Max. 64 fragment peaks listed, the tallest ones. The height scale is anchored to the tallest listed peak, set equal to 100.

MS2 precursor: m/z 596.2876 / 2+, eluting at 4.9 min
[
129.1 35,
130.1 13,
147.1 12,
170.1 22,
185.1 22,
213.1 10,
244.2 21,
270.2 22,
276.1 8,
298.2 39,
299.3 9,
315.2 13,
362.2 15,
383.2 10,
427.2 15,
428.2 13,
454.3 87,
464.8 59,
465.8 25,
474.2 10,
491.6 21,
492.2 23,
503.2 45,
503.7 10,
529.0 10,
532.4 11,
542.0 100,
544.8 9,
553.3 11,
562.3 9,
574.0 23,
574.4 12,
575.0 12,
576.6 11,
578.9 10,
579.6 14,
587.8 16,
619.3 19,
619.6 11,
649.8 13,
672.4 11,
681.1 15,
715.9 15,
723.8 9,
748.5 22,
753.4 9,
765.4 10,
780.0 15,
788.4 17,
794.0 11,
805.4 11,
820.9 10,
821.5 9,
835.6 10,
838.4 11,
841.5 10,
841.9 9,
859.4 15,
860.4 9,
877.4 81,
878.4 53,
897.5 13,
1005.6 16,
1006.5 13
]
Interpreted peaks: y1 147.1, y3 362.2, y5 562.3, y6 619.3, y7 748.5, y8 877.4, y9 1005.6, y9^2 503.2, b2 315.2, y1-H2O 129.1, y8-H2O 859.4, b2-NH3 298.2, b3-NH3 427.2, y8-H2O M+1 860.4, y8 M+1 878.4, y9 M+1 1006.5
Possible sequences:
* WKEEGEASQK (prob. 99%)
Elemental formula: C51H78N14O19; Calculated mass: 1190.5568 Da; Precursor error: +3.3 ppm; Backbone bonds with an ion: 7 of 9; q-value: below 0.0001; From protein: Zn-dependent hydrolase of the beta-lactamase fold-like protein (Nmar_0163, A9A1T8); Location: 304-313; Measured neutral mass: 1190.561 Da

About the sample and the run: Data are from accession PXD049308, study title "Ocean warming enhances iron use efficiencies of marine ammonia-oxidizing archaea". Sample: Nitrosopumilus maritimus SCM1. The sample: strain: SCM1; material: whole cells; medium: trace metal clean medium with 1 mM ammonia. For digestion, trypsin was used. Acquired on Orbitrap Fusion. MS2 resolution: low (0.5 m/z tolerance).